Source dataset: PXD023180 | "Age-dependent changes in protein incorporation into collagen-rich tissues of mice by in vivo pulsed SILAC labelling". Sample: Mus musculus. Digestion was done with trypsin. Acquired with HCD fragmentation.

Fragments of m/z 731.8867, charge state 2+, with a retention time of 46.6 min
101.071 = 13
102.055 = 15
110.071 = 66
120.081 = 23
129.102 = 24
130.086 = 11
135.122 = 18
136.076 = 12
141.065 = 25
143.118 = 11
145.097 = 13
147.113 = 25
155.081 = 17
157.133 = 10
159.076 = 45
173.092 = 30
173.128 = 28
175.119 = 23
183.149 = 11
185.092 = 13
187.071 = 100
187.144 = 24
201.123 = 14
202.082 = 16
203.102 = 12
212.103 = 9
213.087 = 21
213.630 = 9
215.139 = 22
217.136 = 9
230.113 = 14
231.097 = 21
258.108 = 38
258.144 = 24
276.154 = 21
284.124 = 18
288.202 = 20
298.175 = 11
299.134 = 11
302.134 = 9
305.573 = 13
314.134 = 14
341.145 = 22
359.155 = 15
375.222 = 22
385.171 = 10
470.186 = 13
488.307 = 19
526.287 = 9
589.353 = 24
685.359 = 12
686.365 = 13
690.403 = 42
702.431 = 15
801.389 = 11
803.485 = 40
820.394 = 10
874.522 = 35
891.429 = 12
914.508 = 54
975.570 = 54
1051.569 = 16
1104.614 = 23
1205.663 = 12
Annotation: {"y1": 147.113, "y2": 276.154, "y3": 375.222, "y4": 488.307, "y5": 589.353, "y6": 690.403, "y7": 803.485, "y8": 874.522, "y9": 975.570, "y10": 1104.614, "y11": 1205.663, "b2": 187.071, "b3": 258.108, "b4": 359.155, "y1-H2O": 129.102, "y1-NH3": 130.086, "y2-H2O": 258.144, "b4-H2O": 341.145, "b5-H2O": 470.186, "a2": 159.076, "a3": 230.113, "internal AT-CO": 145.097, "internal AT-H2O": 155.081, "internal AT": 173.092, "internal TT-H2O": 185.092, "internal LT-CO": 187.144, "internal TT": 203.102, "internal TE-H2O": 213.087, "internal LT": 215.139, "internal TE": 231.097, "internal EAT-H2O": 284.124, "internal EAT": 302.134, "immonium E": 102.055}
Proposed peptide: GEATETALTTLVEK, very high
Calculated monoisotopic mass: 1461.7563 Da
Mass error: +1.8 ppm
Bond coverage: 12 of 13
Observed mass: 1461.759 Da
Stretches of unproven order: G1-E2